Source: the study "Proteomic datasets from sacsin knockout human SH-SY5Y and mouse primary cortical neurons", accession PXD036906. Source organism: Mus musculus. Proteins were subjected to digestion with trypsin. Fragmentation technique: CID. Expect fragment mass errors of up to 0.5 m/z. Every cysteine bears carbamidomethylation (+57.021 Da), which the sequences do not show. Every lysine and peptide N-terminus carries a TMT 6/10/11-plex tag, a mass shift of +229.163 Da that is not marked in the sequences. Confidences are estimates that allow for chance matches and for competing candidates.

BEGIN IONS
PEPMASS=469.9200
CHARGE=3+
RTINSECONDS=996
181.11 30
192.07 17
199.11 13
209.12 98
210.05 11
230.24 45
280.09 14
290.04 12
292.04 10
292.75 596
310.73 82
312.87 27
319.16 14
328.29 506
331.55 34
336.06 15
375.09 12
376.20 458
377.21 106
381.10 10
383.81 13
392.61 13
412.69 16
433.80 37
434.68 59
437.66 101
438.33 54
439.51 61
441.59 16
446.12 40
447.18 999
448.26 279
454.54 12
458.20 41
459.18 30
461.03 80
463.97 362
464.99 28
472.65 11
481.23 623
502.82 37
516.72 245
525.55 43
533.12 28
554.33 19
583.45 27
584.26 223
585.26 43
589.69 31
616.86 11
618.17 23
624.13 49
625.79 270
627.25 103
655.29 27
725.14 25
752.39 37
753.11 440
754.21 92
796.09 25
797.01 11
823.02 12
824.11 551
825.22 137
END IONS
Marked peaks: 376.20 is y1 +K; 447.18 is y2 +A; 584.26 is y3 +H; 292.75 is y3++; 655.29 is y4 +A; 328.29 is y4++; 624.13 is b3 +AYC; 753.11 is b4 +E; 824.11 is b5 +A; 481.23 is b6++ +H; 516.72 is b7++ +A; 446.12 is b2-H2O; 448.26 is y2 13C; 585.26 is y3 13C; 754.21 is b4 13C; 825.22 is b5 13C
Likeliest peptide: AYCEAHAK (confidence 99%)
Mods: only the fixed ones
Monoisotopic mass: 1406.7382 Da
Error: -0.0 ppm
Matched intensity: 71%
Bond coverage: 5 of 7
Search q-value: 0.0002
Neutral mass: 1406.738 Da
Specificity: one end was not made by the enzyme
Order not fixed by the main ion series: A1-C3